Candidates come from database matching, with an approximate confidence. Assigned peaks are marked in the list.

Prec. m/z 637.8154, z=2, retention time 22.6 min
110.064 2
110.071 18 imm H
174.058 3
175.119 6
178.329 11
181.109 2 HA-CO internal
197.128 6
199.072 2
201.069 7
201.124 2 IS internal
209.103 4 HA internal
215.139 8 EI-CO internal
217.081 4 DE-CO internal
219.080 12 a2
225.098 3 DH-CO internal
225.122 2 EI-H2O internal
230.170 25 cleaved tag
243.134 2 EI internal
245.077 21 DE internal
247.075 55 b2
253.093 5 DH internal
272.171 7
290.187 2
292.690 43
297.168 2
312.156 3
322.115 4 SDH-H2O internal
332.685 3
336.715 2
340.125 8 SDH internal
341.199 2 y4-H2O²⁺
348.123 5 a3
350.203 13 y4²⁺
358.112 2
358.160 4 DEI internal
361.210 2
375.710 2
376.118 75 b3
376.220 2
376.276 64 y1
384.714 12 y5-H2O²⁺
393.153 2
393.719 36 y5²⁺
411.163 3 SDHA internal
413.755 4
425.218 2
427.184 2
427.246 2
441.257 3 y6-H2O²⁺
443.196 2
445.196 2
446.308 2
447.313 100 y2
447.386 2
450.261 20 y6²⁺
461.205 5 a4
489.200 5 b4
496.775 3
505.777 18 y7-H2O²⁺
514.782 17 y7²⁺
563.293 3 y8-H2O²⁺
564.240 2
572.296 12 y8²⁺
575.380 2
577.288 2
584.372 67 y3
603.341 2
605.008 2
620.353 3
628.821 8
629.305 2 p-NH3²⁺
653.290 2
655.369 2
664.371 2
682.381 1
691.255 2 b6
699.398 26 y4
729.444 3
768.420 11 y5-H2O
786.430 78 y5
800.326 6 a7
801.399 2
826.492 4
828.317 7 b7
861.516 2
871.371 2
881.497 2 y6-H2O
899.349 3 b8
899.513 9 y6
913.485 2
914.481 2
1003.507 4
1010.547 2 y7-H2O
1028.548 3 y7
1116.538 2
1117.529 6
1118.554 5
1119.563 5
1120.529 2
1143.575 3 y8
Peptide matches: {"MDEISDHAK[TMT6plex]": "very high, 99%"}
PTMs: a TMT 6/10/11-plex tag on K9
Calculated mass: 1273.6175 Da
Explained intensity: 80%
Bonds covered: 8 of 8
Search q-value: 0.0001
Source protein: Eukaryotic translation initiation factor 5 (EIF5, P55010)
Species: Homo sapiens
Observed mass: 1273.616 Da

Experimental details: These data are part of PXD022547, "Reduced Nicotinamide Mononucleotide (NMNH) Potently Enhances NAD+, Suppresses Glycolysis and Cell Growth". Species: Homo sapiens. Experimental condition: material: cultured cells. Enzymatic digestion was performed using trypsin. Tandem mass spectra were obtained on Orbitrap Fusion Lumos by means of HCD fragmentation.